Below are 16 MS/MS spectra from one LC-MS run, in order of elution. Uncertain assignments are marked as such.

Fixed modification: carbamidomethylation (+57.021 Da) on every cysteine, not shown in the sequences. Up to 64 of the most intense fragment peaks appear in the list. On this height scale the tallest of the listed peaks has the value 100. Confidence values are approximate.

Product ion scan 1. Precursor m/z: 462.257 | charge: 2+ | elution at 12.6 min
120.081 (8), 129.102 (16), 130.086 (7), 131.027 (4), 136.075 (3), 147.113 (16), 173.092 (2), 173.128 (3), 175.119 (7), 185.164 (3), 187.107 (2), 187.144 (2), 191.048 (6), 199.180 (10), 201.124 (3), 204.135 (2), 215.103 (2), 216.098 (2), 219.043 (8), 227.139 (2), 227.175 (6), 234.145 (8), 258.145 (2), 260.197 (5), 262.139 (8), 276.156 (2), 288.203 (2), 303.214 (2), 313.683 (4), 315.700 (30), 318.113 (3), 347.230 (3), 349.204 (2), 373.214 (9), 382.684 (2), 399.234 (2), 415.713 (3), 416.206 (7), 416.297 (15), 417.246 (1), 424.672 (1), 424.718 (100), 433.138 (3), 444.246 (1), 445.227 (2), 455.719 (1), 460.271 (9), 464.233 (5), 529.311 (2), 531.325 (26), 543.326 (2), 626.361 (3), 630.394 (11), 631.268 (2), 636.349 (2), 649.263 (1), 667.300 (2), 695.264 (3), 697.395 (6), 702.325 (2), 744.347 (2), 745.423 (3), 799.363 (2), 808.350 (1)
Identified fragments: 147.113: y1 +K; 234.145: y2 +S; 667.300: y6; 543.326: b5; 129.102: y1-H2O; 130.086: y1-NH3; 626.361: b6-CH4SO
Ranked matches:
1. KKSQAM[+15.9949]SK (uncertain)
2. IDYDRIK with an M+1 precursor (outside chance)
More than one sequence is compatible with the scan.
Neutral mass: 922.499 Da

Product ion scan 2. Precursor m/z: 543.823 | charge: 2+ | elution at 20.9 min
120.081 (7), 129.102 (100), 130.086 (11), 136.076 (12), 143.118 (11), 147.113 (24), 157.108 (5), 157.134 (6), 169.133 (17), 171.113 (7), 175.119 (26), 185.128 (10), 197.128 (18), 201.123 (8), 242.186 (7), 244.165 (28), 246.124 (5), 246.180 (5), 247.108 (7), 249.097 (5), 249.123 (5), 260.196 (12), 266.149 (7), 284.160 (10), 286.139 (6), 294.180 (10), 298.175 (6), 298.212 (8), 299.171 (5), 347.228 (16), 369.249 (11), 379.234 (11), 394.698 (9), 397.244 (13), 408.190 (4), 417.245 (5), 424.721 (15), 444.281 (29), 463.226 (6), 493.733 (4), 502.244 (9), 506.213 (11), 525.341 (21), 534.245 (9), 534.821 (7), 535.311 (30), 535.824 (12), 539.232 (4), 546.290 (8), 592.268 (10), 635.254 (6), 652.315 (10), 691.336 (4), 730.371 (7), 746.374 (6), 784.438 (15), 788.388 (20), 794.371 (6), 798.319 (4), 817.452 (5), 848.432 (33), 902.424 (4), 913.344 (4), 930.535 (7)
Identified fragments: 175.119: y1 +R; 817.452: y8; 930.535: y9 +I; 157.108: y1-H2O; 299.171: b6-NH3++; 534.821: p-H2O++; 535.311: p-NH3++
Ranked matches:
1. RISAVSLANR (probable)
Modified residues: none | From protein: ATP-dependent RNA helicase DHX29 (DHX29, Q7Z478) | Neutral mass: 1085.631 Da

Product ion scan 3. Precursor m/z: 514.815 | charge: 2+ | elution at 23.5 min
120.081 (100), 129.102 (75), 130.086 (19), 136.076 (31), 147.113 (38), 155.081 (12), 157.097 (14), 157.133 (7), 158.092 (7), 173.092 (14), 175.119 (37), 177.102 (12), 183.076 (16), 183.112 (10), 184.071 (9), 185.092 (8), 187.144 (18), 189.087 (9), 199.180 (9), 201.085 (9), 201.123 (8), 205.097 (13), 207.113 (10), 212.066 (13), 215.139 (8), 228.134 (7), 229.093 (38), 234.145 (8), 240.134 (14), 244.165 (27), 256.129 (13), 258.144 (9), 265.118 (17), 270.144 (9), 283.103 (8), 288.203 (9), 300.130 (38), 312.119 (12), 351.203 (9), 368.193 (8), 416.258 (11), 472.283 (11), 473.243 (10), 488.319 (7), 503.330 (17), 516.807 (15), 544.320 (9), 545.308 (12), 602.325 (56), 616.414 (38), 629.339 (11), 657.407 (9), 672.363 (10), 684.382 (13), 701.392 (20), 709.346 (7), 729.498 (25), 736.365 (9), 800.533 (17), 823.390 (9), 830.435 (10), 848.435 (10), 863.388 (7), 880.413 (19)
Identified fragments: 147.113: y1 +K; 503.330: y4 +SLR; 616.414: y5 +I; 729.498: y6 +I; 800.533: y7 +A; 229.093: b2 +NN; 300.130: b3 +A; 129.102: y1-H2O; 130.086: y1-NH3; 212.066: b2-NH3; 283.103: b3-NH3
Ranked matches:
1. NNAIISLRK (secure)
Modified residues: none | From protein: Zinc transporter ZIP10 (SLC39A10, Q9ULF5) | Neutral mass: 1027.615 Da
Likely interfering peptide: EAEVGELQR, 2+, precursor 515.76. Ions: 175.119: y1; 201.085: b2; 416.258: y3; 602.325: y5; 701.392: y6; 830.435: y7

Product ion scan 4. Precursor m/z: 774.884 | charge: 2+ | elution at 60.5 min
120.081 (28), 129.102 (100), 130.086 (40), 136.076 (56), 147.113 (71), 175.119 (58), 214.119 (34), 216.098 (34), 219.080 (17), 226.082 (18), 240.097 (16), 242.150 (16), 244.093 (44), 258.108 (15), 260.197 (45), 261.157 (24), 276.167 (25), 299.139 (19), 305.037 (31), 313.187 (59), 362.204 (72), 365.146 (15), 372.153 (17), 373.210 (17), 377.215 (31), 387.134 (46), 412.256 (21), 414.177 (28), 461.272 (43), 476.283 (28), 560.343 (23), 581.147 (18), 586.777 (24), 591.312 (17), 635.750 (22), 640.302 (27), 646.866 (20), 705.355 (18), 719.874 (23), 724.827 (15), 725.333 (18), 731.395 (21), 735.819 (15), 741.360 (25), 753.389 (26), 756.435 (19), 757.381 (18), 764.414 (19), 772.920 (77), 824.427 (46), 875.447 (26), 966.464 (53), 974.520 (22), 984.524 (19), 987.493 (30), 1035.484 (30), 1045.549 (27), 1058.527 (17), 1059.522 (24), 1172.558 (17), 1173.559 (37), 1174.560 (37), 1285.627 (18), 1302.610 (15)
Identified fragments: 147.113: y1 +K; 260.197: y2 +L; 875.447: y8; 974.520: y9 +V; 1045.549: y10 +A; 258.108: b2 +EQ; 129.102: y1-H2O; 130.086: y1-NH3; 240.097: b2-H2O; 387.134: b3-H2O
Ranked matches:
1. EQM[+15.9949]VAVTEANEALK (probable)
Modified residues: oxidation on M3 | From protein: Golgin subfamily A member 3 (GOLGA3, Q08378) | Neutral mass: 1547.753 Da

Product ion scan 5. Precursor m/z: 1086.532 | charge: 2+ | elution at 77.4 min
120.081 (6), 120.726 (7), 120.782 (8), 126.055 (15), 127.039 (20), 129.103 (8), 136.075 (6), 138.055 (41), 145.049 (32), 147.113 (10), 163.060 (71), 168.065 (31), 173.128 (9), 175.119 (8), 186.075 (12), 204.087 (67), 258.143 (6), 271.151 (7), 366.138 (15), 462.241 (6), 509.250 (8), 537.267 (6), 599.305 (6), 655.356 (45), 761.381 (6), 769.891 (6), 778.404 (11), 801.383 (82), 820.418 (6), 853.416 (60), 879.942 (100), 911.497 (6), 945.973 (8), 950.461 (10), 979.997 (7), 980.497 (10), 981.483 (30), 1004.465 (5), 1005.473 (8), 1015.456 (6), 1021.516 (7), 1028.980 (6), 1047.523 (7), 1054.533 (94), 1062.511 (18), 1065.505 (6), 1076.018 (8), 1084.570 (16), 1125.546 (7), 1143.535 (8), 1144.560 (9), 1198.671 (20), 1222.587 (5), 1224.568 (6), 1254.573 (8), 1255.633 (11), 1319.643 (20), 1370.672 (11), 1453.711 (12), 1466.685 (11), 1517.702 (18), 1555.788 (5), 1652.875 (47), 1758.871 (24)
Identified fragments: 147.113: y1 +K; 655.356: y5; 1125.546: y9; 1222.587: y10 +P; 1319.643: y11 +P; 271.151: b3 +GGR; 853.416: b8; 950.461: b9 +P; 1047.523: b10 +P; 1144.560: b11 +P; 1370.672: b13 +PE; 1517.702: b14 +M[+15.9949]; 129.103: y1-H2O; 258.143: y2-NH3; 1453.711: b14-CH4SO; 1004.465: b18-H2O++; 1054.533: p-CH4SO++
Ranked matches:
1. GGRPNEIEPPPPEM[+15.9949]PPWQK (probable)
Modified residues: oxidation on M14 | Neutral mass: 2171.049 Da

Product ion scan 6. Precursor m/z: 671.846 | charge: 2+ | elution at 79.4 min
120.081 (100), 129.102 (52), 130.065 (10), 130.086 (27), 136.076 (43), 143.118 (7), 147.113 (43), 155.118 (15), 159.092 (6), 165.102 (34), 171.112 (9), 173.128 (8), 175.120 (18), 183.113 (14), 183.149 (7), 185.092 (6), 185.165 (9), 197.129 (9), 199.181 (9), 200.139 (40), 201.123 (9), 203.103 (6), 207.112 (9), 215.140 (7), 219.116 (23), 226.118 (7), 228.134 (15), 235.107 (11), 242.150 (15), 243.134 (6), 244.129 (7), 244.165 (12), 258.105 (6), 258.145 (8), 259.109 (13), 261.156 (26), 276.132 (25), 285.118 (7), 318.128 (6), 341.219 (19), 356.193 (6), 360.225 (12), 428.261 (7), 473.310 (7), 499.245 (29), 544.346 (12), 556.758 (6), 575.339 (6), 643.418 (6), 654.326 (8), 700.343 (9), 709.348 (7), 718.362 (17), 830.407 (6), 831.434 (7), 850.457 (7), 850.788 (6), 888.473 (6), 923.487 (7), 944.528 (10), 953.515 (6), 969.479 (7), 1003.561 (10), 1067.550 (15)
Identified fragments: 147.113: y1 +K; 261.156: y2 +N; 360.225: y3 +V; 473.310: y4 +L; 544.346: y5 +A; 643.418: y6 +V; 953.515: y8 +YM[+15.9949]; 1067.550: y9 +N; 276.132: b2 +FQ; 129.102: y1-H2O; 130.086: y1-NH3; 244.129: y2-NH3; 1003.561: y9-CH4SO; 259.109: b2-NH3; 120.081: immonium F; 136.076: immonium Y
Ranked matches:
1. FQNYM[+15.9949]VALVNK (secure)
Modified residues: oxidation on M5 | From protein: Autophagy-related protein 9A (ATG9A, Q7Z3C6) | Neutral mass: 1341.677 Da

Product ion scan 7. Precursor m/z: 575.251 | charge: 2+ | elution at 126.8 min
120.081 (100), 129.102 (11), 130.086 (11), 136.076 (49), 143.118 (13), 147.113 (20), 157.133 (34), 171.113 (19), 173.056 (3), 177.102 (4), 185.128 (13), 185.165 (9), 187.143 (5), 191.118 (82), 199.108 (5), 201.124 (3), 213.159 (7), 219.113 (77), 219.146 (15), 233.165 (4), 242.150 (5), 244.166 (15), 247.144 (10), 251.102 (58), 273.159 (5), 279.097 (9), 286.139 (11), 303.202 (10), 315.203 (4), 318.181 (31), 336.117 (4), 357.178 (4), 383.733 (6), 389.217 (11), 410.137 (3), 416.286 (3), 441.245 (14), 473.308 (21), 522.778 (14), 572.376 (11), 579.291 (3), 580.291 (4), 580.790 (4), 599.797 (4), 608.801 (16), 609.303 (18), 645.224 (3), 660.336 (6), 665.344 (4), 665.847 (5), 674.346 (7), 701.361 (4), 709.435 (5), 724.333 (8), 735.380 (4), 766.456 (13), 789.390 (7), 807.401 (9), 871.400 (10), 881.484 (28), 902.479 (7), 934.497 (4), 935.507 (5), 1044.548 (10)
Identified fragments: 147.113: y1 +K; 244.166: y2 +P; 315.203: y3 +A; 609.303: y5 +M[+15.9949]F; 724.333: y6 +D; 871.400: y7 +F; 279.097: b2 +DY; 129.102: y1-H2O; 130.086: y1-NH3; 660.336: y6-CH4SO; 807.401: y7-CH4SO; 251.102: a2; 410.137: FDM[+15.9949] internal; 120.081: immonium F; 136.076: immonium Y
Ranked matches:
1. DYFDM[+15.9949]FAPK (secure)
Modified residues: oxidation on M5 | From protein: Paxillin (PXN, P49023) | Neutral mass: 1148.487 Da

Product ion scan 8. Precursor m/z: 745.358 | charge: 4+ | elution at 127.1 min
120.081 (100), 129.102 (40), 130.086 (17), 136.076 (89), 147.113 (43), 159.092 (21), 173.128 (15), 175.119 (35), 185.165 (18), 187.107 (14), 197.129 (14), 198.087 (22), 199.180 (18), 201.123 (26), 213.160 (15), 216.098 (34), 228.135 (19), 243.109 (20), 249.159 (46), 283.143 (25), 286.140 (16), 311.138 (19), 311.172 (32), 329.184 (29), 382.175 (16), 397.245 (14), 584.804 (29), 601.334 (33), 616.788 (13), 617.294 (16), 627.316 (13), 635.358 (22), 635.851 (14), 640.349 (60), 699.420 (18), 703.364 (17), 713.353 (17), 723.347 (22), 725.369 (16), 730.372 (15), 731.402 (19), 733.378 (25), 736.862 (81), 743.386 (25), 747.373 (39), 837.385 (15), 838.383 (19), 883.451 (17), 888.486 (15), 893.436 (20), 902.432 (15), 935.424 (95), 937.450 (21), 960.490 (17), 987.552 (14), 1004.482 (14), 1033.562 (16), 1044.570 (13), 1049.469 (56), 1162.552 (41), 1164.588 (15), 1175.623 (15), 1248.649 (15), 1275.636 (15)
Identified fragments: 175.119: y1 +R; 883.451: y7; 640.349: y11++; 733.378: y13++ +AD; 935.424: b26+++; 120.081: immonium F
Ranked matches:
1. IAQNDHDLGDM[+15.9949]STVADPSVISHLFSHR (uncertain)
Neutral mass: 2977.403 Da

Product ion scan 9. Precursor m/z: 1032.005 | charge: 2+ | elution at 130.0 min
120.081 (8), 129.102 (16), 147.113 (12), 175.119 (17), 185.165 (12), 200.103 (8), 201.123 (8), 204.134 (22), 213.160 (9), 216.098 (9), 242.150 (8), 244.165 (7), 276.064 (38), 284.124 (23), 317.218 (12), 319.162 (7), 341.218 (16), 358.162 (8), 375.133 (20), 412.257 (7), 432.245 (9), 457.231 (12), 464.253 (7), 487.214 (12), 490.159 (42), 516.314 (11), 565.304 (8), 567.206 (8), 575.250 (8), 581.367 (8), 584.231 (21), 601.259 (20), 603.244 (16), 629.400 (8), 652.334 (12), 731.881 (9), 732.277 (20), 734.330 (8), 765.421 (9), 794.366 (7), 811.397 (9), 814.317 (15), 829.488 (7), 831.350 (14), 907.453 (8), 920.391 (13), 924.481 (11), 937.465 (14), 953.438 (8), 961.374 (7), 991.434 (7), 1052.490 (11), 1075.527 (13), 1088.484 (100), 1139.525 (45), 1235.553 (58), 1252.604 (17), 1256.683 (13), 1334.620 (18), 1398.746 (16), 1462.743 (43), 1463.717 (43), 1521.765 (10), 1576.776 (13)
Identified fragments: 147.113: y1 +K; 204.134: y2 +G; 317.218: y3 +I; 464.253: y4 +M[+15.9949]; 565.304: y5 +T; 652.334: y6 +S; 765.421: y7 +L; 937.465: y9 +GD; 1052.490: y10 +D; 1139.525: y11 +S; 1252.604: y12 +L; 1462.743: y14 +PL; 731.881: y14++; 1576.776: y15 +N; 487.214: b5; 601.259: b6 +N; 811.397: b8 +PL; 924.481: b9 +L; 1075.527: y11-CH4SO; 1398.746: y14-CH4SO; 584.231: b6-NH3; 794.366: b8-NH3; 907.453: b9-NH3; 129.102: a2
Ranked matches:
1. VGDSQNPLLSDGDLSTM[+15.9949]IGK (secure)
Modified residues: oxidation on M17 | From protein: Transcription initiation factor IIB (GTF2B, Q00403) | Neutral mass: 2061.995 Da

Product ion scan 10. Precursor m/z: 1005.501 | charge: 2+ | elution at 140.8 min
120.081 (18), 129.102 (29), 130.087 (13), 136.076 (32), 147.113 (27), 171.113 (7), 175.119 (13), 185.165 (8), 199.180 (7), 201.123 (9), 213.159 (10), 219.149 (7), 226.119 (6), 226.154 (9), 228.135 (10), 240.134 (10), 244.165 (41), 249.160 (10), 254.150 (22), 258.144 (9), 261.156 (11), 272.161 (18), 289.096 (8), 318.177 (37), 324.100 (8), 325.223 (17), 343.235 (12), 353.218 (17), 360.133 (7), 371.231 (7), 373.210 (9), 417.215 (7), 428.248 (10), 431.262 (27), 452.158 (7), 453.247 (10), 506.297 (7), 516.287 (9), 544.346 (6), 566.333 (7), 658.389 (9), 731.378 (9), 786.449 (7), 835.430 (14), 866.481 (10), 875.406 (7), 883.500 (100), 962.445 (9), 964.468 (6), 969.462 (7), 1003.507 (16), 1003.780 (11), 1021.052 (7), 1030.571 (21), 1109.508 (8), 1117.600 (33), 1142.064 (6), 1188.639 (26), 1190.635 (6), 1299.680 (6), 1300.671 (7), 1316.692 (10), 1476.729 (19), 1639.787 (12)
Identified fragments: 147.113: y1 +K; 261.156: y2 +N; 318.177: y3 +G; 431.262: y4 +I; 544.346: y5 +I; 658.389: y6 +N; 786.449: y8 +GA; 883.500: y9 +P; 1030.571: y10 +F; 1117.600: y11 +S; 1188.639: y12 +A; 1316.692: y13 +Q; 1476.729: y14 +C; 1639.787: y15 +Y; 171.113: b2 +LG; 272.161: b3 +T; 371.231: b4 +V; 129.102: y1-H2O; 130.087: y1-NH3; 866.481: y9-NH3; 1299.680: y13-NH3; 254.150: b3-H2O; 353.218: b4-H2O; 516.287: b5-H2O; 875.406: b8-H2O; 962.445: b9-H2O; 1109.508: b10-H2O; 244.165: a3; 343.235: a4; 201.123: TV internal; 226.119: PGA internal; 228.135: NI internal; 240.134: GTV-H2O internal; 258.144: GTV internal; 289.096: CQ internal; 324.100: YC internal; 360.133: CQA internal; 452.158: YCQ internal; 453.247: PGANI internal; 566.333: PGANII internal; 120.081: immonium F; 136.076: immonium Y
Ranked matches:
1. LGTVYCQASFPGANIIGNK (probable)
Modified residues: only the fixed ones | From protein: Glucocorticoid receptor (NR3C1, P04150) | Neutral mass: 2008.987 Da

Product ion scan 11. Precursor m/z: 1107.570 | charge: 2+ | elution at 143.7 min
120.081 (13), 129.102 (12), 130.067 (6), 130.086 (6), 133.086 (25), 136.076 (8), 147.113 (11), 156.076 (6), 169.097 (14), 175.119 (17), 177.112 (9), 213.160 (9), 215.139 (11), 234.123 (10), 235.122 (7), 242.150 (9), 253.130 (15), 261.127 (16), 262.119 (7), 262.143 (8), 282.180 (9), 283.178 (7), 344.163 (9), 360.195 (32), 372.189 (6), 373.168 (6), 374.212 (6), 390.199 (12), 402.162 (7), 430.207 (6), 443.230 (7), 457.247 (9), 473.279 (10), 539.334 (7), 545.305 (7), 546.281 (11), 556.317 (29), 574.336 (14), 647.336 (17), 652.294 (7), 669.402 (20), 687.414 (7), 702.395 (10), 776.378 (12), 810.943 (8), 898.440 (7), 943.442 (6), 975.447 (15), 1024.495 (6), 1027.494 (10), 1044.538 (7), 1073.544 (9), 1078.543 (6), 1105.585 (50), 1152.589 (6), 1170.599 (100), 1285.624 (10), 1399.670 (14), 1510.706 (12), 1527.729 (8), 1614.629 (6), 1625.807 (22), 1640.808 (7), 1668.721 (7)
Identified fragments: 147.113: y1 +K; 262.143: y2 +D; 390.199: y3 +Q; 647.336: y6 +TGV; 776.378: y7 +E; 1073.544: y10 +PSL; 1170.599: y11 +P; 1285.624: y12 +D; 1399.670: y13 +N; 1527.729: y14 +Q; 1640.808: y15 +L; 213.160: b2 +VL; 360.195: b3 +M[+15.9949]; 473.279: b4 +L; 687.414: b6 +TL; 1044.538: b9 +QND; 129.102: y1-H2O; 130.086: y1-NH3; 372.189: y3-H2O; 373.168: y3-NH3; 1152.589: y11-H2O; 1510.706: y14-NH3; 556.317: b5-H2O; 669.402: b6-H2O; 215.139: LT internal; 242.150: LQ internal; 261.127: LM[+15.9949] internal; 374.212: LM[+15.9949]L internal
Ranked matches:
1. VLM[+15.9949]LTLQNDPPSLETGVQDK (secure)
Modified residues: oxidation on M3 | From protein: Serine/threonine-protein kinase OSR1 (OXSR1, O95747) | Neutral mass: 2213.125 Da

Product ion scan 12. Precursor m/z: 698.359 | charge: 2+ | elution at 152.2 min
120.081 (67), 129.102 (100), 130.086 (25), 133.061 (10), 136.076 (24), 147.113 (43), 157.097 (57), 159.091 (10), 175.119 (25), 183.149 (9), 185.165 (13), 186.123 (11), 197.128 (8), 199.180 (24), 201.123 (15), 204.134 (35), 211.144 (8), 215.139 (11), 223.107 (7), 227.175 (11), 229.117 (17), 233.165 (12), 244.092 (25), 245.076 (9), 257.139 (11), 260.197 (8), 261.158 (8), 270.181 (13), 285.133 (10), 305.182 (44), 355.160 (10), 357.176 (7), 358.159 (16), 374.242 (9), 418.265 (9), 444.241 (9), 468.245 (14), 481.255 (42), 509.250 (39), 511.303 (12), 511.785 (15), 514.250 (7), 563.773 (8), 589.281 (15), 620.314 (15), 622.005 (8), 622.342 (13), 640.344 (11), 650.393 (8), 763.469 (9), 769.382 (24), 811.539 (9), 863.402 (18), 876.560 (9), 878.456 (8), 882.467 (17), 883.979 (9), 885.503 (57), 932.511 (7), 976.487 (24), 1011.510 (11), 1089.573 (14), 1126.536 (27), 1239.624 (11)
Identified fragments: 147.113: y1 +K; 204.134: y2 +G; 1011.510: y10; 1126.536: y11 +D; 563.773: y11++; 1239.624: y12 +L; 620.314: y12++; 157.097: b2 +GV; 270.181: b3 +L; 130.086: y1-NH3; 186.123: y2-H2O; 468.245: b5-H2O; 129.102: a2
Ranked matches:
1. GVLDTGRHMPGAGK (probable)
Modified residues: none | Neutral mass: 1394.703 Da

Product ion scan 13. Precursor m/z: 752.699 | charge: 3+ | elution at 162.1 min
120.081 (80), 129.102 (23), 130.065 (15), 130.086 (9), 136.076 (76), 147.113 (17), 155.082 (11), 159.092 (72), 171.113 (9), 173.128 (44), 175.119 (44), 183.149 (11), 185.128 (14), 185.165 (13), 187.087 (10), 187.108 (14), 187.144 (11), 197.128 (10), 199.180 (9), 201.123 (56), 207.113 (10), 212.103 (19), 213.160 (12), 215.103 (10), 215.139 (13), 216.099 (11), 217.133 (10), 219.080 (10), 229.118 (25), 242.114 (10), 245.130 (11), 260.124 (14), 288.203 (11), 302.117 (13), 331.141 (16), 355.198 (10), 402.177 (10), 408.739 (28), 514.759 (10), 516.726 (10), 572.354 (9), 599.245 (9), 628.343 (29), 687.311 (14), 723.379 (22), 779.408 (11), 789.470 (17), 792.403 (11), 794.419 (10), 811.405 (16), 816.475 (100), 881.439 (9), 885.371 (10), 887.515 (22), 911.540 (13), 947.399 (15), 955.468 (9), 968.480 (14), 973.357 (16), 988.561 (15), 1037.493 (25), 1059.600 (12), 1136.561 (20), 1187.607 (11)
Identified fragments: 175.119: y1 +R; 572.354: y5; 816.475: y7 +PF; 408.739: y7++; 887.515: y8 +A; 988.561: y9 +T; 1059.600: y10 +A; 212.103: b2 +NP; 687.311: b7; 885.371: b9-H2O; 120.081: immonium F
Ranked matches:
1. NPSAM[+15.9949]AVESFM[+15.9949]ATAPFVQIGR (probable)
Modified residues: oxidation on M5 and oxidation on M11 | From protein: Transmembrane protein 43 (TMEM43, Q9BTV4) | Neutral mass: 2255.075 Da

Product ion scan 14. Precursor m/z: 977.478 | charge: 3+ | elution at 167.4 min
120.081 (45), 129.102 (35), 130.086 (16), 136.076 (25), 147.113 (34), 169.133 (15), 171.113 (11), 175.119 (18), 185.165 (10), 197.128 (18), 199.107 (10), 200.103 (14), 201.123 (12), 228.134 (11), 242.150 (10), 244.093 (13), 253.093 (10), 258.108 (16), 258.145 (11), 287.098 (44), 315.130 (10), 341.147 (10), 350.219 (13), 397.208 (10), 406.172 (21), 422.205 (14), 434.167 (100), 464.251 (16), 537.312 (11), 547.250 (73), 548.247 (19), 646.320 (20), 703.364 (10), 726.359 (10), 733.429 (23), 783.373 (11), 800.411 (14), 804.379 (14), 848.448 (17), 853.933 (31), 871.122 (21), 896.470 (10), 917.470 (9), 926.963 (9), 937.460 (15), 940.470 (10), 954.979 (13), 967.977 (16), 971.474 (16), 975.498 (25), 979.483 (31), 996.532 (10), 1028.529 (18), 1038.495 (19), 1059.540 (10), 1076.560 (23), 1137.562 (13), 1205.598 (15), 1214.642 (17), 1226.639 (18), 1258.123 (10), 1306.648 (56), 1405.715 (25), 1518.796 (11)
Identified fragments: 147.113: y1 +K; 422.205: y3 +M[+15.9949]Q; 1038.495: y9; 1137.562: y10 +V; 1028.529: y20++; 258.145: b3 +SVA; 129.102: y1-H2O; 130.086: y1-NH3; 917.470: y8-CH4SO; 996.532: y20-CH4SO++; 971.474: p-H2O+++
Ranked matches:
1. SVADGQESTPPTPAPTSGIVGALM[+15.9949]EVM[+15.9949]QK (uncertain)
Neutral mass: 2929.412 Da

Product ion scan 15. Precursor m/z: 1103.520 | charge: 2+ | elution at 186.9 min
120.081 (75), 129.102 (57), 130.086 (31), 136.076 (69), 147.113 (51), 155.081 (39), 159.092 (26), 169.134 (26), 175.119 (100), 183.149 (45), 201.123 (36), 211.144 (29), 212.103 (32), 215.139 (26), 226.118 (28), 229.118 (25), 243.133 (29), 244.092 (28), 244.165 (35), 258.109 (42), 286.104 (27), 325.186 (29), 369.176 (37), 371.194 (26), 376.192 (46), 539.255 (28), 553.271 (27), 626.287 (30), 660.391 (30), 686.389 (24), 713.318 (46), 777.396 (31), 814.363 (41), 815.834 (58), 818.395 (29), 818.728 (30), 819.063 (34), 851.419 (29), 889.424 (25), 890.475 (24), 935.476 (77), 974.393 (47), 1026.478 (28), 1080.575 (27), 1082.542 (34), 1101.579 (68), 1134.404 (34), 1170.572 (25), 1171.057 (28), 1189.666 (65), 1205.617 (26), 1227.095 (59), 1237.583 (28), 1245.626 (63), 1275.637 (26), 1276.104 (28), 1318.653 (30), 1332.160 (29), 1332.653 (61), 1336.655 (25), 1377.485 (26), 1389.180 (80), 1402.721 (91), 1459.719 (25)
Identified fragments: 175.119: y1 +R; 553.271: y4 +SQY; 935.476: y7 +PWV; 1082.542: y8 +F; 120.081: immonium F; 136.076: immonium Y; 159.092: immonium W
Ranked matches:
1. TM[+15.9949]EQLENVYFPWVSQYR (probable)
Modified residues: oxidation on M2 | From protein: Exocyst complex component 6 (EXOC6, Q8TAG9) | Neutral mass: 2205.025 Da

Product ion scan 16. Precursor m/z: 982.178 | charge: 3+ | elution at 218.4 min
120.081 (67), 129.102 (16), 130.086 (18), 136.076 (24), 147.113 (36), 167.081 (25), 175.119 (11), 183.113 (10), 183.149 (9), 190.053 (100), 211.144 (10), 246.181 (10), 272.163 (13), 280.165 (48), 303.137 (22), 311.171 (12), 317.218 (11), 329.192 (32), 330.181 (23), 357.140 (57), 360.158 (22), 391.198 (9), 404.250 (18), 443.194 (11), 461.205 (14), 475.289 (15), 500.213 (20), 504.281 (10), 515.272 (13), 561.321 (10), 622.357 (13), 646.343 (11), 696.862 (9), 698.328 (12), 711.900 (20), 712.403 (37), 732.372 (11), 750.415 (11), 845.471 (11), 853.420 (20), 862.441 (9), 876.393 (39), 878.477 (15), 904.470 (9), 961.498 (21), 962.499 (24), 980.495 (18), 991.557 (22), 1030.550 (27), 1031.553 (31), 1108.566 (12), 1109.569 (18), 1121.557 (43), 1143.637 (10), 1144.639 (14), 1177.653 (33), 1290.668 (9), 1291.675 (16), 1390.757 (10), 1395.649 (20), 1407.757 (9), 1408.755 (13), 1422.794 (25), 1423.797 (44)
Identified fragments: nothing assigned
Ranked matches: unknown
Neutral mass: 2943.512 Da

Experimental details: The specimen is from Homo sapiens. Sample conditions: strain: SUM159; material: cancer cells; resistance: MZ1-resistant; extract: total proteome. Peptides were produced with trypsin as the protease. MS2 fragmentation method: HCD.